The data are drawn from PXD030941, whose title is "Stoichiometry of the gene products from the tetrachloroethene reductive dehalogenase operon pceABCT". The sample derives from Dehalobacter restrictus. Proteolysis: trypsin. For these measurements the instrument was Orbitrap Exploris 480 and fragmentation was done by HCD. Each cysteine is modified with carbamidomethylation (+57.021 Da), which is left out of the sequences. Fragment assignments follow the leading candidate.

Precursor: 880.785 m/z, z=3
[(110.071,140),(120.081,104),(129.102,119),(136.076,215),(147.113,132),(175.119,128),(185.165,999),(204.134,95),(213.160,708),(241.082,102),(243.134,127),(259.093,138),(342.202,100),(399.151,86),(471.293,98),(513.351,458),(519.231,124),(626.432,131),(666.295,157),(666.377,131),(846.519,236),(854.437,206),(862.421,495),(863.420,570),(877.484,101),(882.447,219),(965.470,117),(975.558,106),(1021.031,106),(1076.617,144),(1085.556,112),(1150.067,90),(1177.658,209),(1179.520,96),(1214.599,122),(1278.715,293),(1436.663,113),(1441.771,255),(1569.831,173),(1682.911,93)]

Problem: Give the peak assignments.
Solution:
mz,ion
147.113,y(1) +K
513.351,y(4) +PLR
626.432,y(5) +L
846.519,y(7) +GY
975.558,y(8) +E
1076.617,y(9) +T
1177.658,y(10) +T
1278.715,y(11) +T
1441.771,y(12) +Y
1569.831,y(13) +Q
1682.911,y(14) +L
877.484,y(15) 2+ +A
1021.031,y(18) 2+ +GTE
1085.556,y(19) 2+ +E
1150.067,y(20) 2+ +E
1214.599,y(21) 2+ +E
213.160,b(2) +VL
342.202,b(3) +E
129.102,y(1)-H2O
185.165,a(2)
241.082,internal-EE-H2O
243.134,internal-LE
259.093,internal-EE
136.076,immonium Y

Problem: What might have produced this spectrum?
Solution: VLEEEGTEALQYTTTEGYLPLRK, 99%

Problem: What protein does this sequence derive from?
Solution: Aminotransferase class I/II-fold pyridoxal phosphate-dependent enzyme (GQ588_08270, A0A857DJT4), residues 54 to 76.

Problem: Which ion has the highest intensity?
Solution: The ion a(2) gives the peak at m/z 185.165; it corresponds to the first 2 residues (VL), charge 1+, minus CO.

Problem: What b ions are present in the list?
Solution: b2 and b3.